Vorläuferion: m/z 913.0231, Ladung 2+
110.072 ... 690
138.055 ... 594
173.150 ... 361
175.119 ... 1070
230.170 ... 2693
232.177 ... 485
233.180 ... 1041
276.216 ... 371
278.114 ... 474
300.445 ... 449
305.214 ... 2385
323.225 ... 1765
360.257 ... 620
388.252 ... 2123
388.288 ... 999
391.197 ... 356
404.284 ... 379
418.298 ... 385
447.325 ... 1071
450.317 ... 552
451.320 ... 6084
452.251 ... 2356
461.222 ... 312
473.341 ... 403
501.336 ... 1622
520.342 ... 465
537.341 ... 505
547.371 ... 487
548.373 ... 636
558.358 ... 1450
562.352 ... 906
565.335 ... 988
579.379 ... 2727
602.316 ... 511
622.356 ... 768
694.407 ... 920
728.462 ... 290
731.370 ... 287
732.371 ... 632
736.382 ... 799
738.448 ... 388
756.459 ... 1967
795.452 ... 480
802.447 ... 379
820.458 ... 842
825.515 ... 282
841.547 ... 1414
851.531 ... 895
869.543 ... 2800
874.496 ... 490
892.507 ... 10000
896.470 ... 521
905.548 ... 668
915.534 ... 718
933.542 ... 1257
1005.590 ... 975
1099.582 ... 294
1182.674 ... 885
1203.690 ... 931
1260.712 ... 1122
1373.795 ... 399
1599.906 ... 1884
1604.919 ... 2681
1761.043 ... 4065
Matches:
1. (+304.21)-M(+15.99)IGPTIPTDQK(+304.21) (prob. 99%)
Chemical formula: C68[13C]14H139N15[15N]4O24S
Monoisotopic mass: 1824.0312 Da
Protein match: Mitochondrial nucleoid-associated protein 1 (MTNAP1, Q9BSJ5)
Residues: 30-40
Observed mass: 1824.032 Da
Order taken from the database: P4-T5
Fragment annotation: 451.320 is y1 | 579.379 is y2 | 694.407 is y3 | 795.452 is y4 | 892.507 is y5 | 1005.590 is y6 | 1203.690 is y8 | 1260.712 is y9 | 1373.795 is y10 | 452.251 is b1 | 565.335 is b2 | 622.356 is b3 | 820.458 is b5 | 933.542 is b6 | 562.352 is y2-NH3 | 874.496 is y5-H2O | 501.336 is b2-CH4SO | 558.358 is b3-CH4SO | 756.459 is b5-CH4SO | 802.447 is b5-H2O | 869.543 is b6-CH4SO | 915.534 is b6-H2O | 1182.674 is b9-CH4SO | 537.341 is a2 | 905.548 is a6 | 305.214 is tag ion

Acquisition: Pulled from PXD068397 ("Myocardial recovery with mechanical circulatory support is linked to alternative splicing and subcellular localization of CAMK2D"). The sample was sourced from Homo sapiens. The protein sample was treated with trypsin for digestion. Acquisition was done on Q Exactive HF-X. Processing: isotope clusters collapsed and converted to charge 1; other peaks left as measured.